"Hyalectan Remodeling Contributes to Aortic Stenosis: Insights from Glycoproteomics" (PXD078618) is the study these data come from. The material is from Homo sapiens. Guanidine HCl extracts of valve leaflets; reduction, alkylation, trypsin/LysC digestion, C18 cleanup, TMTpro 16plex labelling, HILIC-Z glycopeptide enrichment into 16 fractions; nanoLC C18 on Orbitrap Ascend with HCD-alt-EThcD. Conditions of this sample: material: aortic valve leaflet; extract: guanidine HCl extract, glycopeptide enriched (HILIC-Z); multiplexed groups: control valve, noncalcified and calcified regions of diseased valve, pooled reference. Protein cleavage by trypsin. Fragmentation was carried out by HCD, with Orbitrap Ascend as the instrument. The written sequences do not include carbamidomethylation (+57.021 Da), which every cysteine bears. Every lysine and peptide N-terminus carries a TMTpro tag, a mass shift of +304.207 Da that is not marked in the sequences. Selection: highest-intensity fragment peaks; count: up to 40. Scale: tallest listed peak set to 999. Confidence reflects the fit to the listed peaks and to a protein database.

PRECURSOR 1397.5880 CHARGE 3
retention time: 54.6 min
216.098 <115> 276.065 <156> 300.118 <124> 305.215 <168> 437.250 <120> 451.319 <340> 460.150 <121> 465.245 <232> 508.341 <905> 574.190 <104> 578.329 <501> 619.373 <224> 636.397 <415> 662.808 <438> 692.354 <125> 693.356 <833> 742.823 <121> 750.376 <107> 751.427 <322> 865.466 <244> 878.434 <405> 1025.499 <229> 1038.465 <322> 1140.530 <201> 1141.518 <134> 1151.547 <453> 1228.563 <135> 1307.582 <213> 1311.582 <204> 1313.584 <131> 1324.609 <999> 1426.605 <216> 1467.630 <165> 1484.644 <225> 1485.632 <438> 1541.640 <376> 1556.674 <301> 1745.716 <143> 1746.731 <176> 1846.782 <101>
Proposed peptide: CIDGQCICDDGFTGEDCSQLACPSDCNDQGK
Certainty: 0.99
Other candidates: none close
Calculated monoisotopic mass: 4189.7347 Da; Mass error: +1.8 ppm; Intensity explained: 87%; Bonds covered: 21 of 30; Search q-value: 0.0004; Protein match: Tenascin (TNC, P24821); Protein positions: 200-230; Species: Homo sapiens; Order taken from the database: G11-F12, G14-A21, P23-S24
Peak labels: 216.098 int(SQ), 276.065 int(CD), 300.118 int(PSD), 305.215 tag ion, 437.250 a1, 451.319 y1, 460.150 int(CPSD), 465.245 b1, 508.341 y2, 574.190 int(PSDCN), 578.329 b2, 619.373 y3-NH3, 636.397 y3, 662.808 y9²⁺, 693.356 b3, 742.823 y10²⁺, 750.376 b4, 751.427 y4, 865.466 y5, 878.434 b5, 1025.499 y6, 1038.465 b6, 1140.530 y7, 1151.547 b7, 1307.582 y9-NH3, 1311.582 b8, 1324.609 y9, 1426.605 b9, 1484.644 y10, 1541.640 b10, 1745.716 b12, 1746.731 b12+i, 1846.782 b13